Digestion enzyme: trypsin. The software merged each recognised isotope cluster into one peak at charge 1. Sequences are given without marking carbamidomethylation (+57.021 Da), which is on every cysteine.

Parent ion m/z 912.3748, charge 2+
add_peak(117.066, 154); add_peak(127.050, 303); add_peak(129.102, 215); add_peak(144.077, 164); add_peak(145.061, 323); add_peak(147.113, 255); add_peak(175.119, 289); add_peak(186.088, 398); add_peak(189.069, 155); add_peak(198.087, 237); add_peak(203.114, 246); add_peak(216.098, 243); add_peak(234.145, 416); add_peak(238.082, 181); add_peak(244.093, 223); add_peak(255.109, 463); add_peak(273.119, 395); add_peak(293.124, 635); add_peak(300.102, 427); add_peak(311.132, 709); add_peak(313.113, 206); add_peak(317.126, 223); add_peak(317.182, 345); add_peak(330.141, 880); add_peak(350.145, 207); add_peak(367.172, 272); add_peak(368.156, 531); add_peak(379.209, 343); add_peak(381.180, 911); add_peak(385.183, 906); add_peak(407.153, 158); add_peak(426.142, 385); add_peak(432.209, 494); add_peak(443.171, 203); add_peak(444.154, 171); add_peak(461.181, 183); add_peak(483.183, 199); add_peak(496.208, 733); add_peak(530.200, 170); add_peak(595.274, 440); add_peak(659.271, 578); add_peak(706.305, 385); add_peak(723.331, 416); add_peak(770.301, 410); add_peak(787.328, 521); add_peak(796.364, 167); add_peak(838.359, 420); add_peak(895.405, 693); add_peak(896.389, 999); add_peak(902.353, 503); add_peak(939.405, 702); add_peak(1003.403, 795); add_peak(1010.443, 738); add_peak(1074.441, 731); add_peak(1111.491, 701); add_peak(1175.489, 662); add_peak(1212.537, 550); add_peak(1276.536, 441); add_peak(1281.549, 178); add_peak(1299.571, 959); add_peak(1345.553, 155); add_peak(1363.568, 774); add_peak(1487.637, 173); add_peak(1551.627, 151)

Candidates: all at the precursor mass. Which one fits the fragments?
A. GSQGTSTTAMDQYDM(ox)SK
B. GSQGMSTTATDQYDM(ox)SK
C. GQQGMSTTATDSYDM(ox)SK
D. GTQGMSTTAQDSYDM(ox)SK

GSQGMSTTATDQYDM(ox)SK, listed as B. How many b and y ions does each candidate match? 11 for A, 17 for B, 6 for C and 5 for D.

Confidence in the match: 99%
Identified fragments: 117.066 [a2], 127.050 [b2-H2O], 129.102 [y1-H2O], 145.061 [b2], 147.113 [y1], 186.088 [int(QG)], 189.069 [int(GM)], 198.087 [int(SQ-H2O)], 216.098 [int(SQ)], 234.145 [y2], 244.093 [int(DQ)], 255.109 [b3-H2O], 273.119 [b3], 313.113 [b4-NH3], 317.126 [int(QGM)], 317.182 [y3-CH4SO], 330.141 [b4], 381.180 [y3], 407.153 [int(DQY)], 432.209 [y4-CH4SO], 443.171 [b5-H2O], 444.154 [b5-NH3], 461.181 [b5], 496.208 [y4], 530.200 [b6-H2O], 595.274 [y5-CH4SO], 659.271 [y5], 723.331 [y6-CH4SO], 770.301 [y6-NH3], 787.328 [y6], 838.359 [y7-CH4SO], 902.353 [y7], 939.405 [y8-CH4SO], 1003.403 [y8], 1010.443 [y9-CH4SO], 1074.441 [y9], 1111.491 [y10-CH4SO], 1175.489 [y10], 1212.537 [y11-CH4SO], 1276.536 [y11], 1299.571 [y12-CH4SO], 1345.553 [y12-H2O], 1363.568 [y12], 1487.637 [y14-CH4SO], 1551.627 [y14]